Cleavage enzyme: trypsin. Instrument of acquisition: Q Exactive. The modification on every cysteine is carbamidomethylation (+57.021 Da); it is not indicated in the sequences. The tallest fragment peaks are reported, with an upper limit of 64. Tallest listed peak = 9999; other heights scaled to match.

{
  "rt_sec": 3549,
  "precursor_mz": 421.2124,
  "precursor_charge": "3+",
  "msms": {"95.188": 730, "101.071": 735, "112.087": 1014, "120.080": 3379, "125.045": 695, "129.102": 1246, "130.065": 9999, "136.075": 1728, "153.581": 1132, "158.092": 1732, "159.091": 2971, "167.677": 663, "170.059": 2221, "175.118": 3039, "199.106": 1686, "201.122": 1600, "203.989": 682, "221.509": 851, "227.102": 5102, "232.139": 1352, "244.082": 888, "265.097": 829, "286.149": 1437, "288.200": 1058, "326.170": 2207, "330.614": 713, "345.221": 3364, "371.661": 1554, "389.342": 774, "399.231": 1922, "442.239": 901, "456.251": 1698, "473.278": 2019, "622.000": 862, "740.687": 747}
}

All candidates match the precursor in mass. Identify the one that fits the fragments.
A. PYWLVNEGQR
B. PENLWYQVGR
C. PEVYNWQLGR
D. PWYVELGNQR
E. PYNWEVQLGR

C
Count the b and y ions that match: 1 for A, 3 for B, 6 for C, 1 for D and 4 for E.

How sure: very high
Ion assignments:
mz,ion
101.071,Imm-Q
112.087,Imm-R-17
136.075,Imm-Y
158.092,y1-17
159.091,Imm-W
175.118,y1
199.106,a2
227.102,b2
232.139,y2
326.170,b3
345.221,y3
456.251,y4-17
473.278,y4